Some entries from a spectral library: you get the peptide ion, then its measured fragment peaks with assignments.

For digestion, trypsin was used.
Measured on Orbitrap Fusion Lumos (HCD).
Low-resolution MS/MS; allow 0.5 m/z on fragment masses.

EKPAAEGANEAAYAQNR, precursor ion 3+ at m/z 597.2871
[
175.1(49) = y1
207.1(73)
226.1(47)
235.1(57)
240.2(334) = b2-H2O
241.1(52)
244.2(79)
272.2(50) = y2-NH3
289.2(63) = y2
315.2(59)
326.3(122) = y5++
369.2(131)
400.2(58) = y3-NH3
417.3(256) = y3
418.3(53) = y3 13C
426.3(83) = b4
471.3(48) = y4-NH3
479.3(63) = b5-H2O
488.3(668) = y4
489.4(181) = y4 13C
490.4(109)
497.3(142) = b5
499.4(180) = b10++
512.5(73)
535.0(71) = b11++
589.0(57)
608.4(90) = b6-H2O
611.3(79)
626.4(57) = b6
634.3(68) = y5-NH3
651.4(986) = y5
652.4(366) = y5 13C
653.4(66)
665.4(67) = b7-H2O
705.4(53) = y6-NH3
722.5(999) = y6
723.4(423) = y6 13C
724.4(88)
736.5(85) = b8-H2O
740.4(185)
741.4(58)
754.4(107) = b8
767.6(62)
793.5(508) = y7
794.4(243) = y7 13C
795.4(67)
811.4(89)
850.4(90) = b9-H2O
851.4(68)
868.5(170) = b9
869.5(97) = b9 13C
922.5(114) = y8
923.4(55) = y8 13C
979.5(64) = b10-H2O
980.4(56)
997.5(134) = b10
998.5(74) = b10 13C
1036.5(51) = y9
1051.5(49) = b11-NH3
1068.6(66) = b11
1121.6(48) = b12-H2O
1122.6(52) = b12-NH3
1139.6(126) = b12
1140.6(53) = b12 13C
]
Certainty: secure, 99%

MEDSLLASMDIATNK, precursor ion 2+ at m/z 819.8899
[
188.1(61)
203.1(52)
233.1(181) = a2
245.1(74)
261.1(373) = b2 or y2
296.2(49)
298.1(114)
314.1(148)
316.2(103)
329.2(53)
332.1(99)
334.2(75)
362.2(220) = y3
374.2(59)
376.2(240) = b3
399.2(56)
405.2(78)
415.2(72) = y4-H2O
417.3(58)
427.2(128)
429.2(102)
433.3(331) = y4
434.3(50) = y4 13C
444.3(54)
445.2(262) = b4-H2O
446.2(59)
447.2(74)
463.2(212) = b4
500.3(123)
513.3(69)
518.3(135)
530.3(121)
531.3(103)
540.3(62)
546.4(185) = y5
548.3(168) = a5
558.3(179) = b5-H2O
559.2(50)
576.2(137) = b5
629.3(59)
631.3(57)
661.4(181) = y6
690.4(52)
746.1(151)
758.4(56)
792.4(156) = y7
793.4(49) = y7 13C
879.5(604) = y8
880.5(202) = y8 13C
932.5(77) = y9-H2O
933.5(58)
950.5(999) = y9
951.5(349) = y9 13C
1046.6(58) = y10-NH3
1063.6(711) = y10
1064.5(327) = y10 13C
1151.6(77)
1152.7(58)
1176.7(146) = y11
1177.7(68) = y11 13C
1263.7(114) = y12
1264.7(109) = y12 13C
1378.8(166) = y13
1379.7(107) = y13 13C
]
Certainty: secure, 99%

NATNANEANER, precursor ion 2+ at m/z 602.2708
[
158.0(312) = a2
175.1(94) = y1
186.1(330) = b2
200.1(46)
216.1(83)
253.2(52)
269.1(183) = b3-H2O
270.1(83)
271.1(48)
287.1(142) = b3
345.2(76)
383.2(52) = b4-H2O
384.1(51)
401.2(59)
402.1(48)
418.3(126) = y3
437.3(60)
438.2(74)
472.3(117) = b5
474.3(55)
483.9(93)
489.4(312) = y4
490.3(46) = y4 13C
492.3(132)
493.4(54)
500.7(60)
501.6(127)
519.9(55)
527.6(66)
530.2(47)
536.4(54)
537.4(43)
541.5(135)
567.4(56)
576.6(193)
583.5(59)
584.6(178)
585.4(172)
593.1(152) = precursor-H2O++
593.9(209)
618.3(315) = y5
619.3(75) = y5 13C
714.3(45) = y6-H2O
715.4(74)
732.4(675) = y6
733.3(237) = y6 13C
785.5(57) = y7-H2O
802.7(45)
803.4(658) = y7
804.4(229) = y7 13C
900.4(151) = b9
901.5(87) = b9 13C
914.5(75)
917.5(999) = y8
918.5(415) = y8 13C
928.4(70)
985.5(73)
1001.5(165) = y9-NH3 or a10
1002.5(58)
1018.5(789) = y9
1019.4(430) = y9 13C
1082.5(72)
1099.5(151)
1100.5(96)
]
Certainty: secure, 99%

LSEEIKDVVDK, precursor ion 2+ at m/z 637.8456
[
175.1(178)
183.1(184) = b2-H2O
185.2(153)
199.1(138)
201.1(164) = b2
221.1(224)
227.2(188)
233.1(141)
244.2(189) = y2-H2O
249.1(145)
262.1(285) = y2
285.2(155)
344.3(724)
346.1(145)
443.3(138) = y4-NH3
459.2(246) = b4
460.4(180) = y4
471.3(199)
474.3(153)
477.2(374)
490.2(147)
499.5(170)
528.9(313) = y9-H2O++
531.6(148)
537.9(309) = y9++
545.7(293)
554.4(166) = b5-H2O
556.3(147)
563.7(216)
564.3(145)
566.4(213)
572.5(242)
575.3(142) = y5
576.3(188)
581.5(999) = y10++
619.5(162)
620.4(155)
628.7(377) = precursor-H2O++
675.4(213)
687.4(375)
688.3(181)
690.4(345)
691.4(140)
703.4(318) = y6
788.6(160)
803.5(298)
804.5(142)
810.5(201)
816.5(293) = y7
874.5(149)
911.5(142)
914.5(153) = b8
922.5(146)
945.6(203) = y8
947.5(442)
948.4(213)
989.6(281)
997.5(139)
998.5(145)
1026.6(248)
1027.4(159)
1074.7(211) = y9
1145.6(143)
1161.7(226) = y10
]
Certainty: secure, 99%

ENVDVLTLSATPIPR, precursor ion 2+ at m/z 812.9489
[
166.0(158)
175.1(205) = y1
181.1(123)
199.0(126)
214.1(145)
216.0(135) = a2
226.1(134) = b2-H2O
242.2(118)
244.1(154) = b2
250.1(176)
272.2(165) = y2
292.1(176)
297.2(171)
325.1(151) = b3-H2O
341.2(197)
359.1(382)
363.2(173)
440.1(320) = b4-H2O
441.2(152)
455.3(132)
458.1(144) = b4
482.3(270) = y4
490.3(173)
540.3(186) = b5-NH3
548.9(215)
557.3(179) = b5
558.3(118)
561.2(272)
583.4(206) = y5
606.5(172)
615.5(233)
654.4(243) = y6
719.4(140)
720.5(179)
726.3(363)
727.3(157)
741.5(727) = y7
752.5(182)
770.3(225)
781.8(122)
794.4(180)
795.6(148)
796.4(176)
803.6(276)
825.0(174)
854.5(371) = y8
855.5(179) = y8 13C
871.4(253)
899.3(999)
900.3(362)
955.6(691) = y9
956.6(368) = y9 13C
1031.6(123)
1056.5(166)
1057.6(183)
1068.6(725) = y10
1069.6(417) = y10 13C
1084.7(143)
1167.7(168) = y11
1168.7(160)
1229.7(129)
1257.4(143)
1282.8(249) = y12
1283.7(241) = y12 13C
]
Certainty: secure, 99%

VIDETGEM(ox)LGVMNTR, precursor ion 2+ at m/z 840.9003
[
185.2(999) = a2
204.2(129)
213.1(273) = b2
243.1(198)
245.1(156)
276.1(154) = y2
325.9(131)
328.2(429) = b3
345.1(151)
346.1(172)
358.1(131)
385.3(132)
390.2(247) = y3
436.1(157)
457.4(160)
466.3(177)
467.3(147)
469.4(128) = y8++
521.3(596) = y4
532.4(140)
554.3(148)
564.2(127)
603.7(254)
605.0(134)
620.4(290) = y5
631.1(139)
677.4(879) = y6
678.3(241) = y6 13C
693.8(140)
702.8(137)
725.8(159) = y13-H2O++
747.1(136)
761.5(306)
767.8(126)
790.5(558) = y7
791.6(337) = y7 13C
822.5(201)
823.5(336)
831.6(183)
873.5(495)
874.4(165)
937.5(491) = y8
967.4(175)
1002.5(162)
1003.6(135)
1059.6(469)
1060.5(267)
1123.5(534) = y10
1124.5(364) = y10 13C
1132.7(133)
1160.5(410) = b11
1161.7(330) = b11 13C
1166.6(158)
1178.5(156)
1179.6(645)
1180.5(180)
1224.7(392) = y11
1225.6(334) = y11 13C
1289.5(174)
1353.6(273) = y12
1404.6(535)
1405.7(488)
1468.7(681) = y13
1469.7(742) = y13 13C
]
Certainty: secure, 99%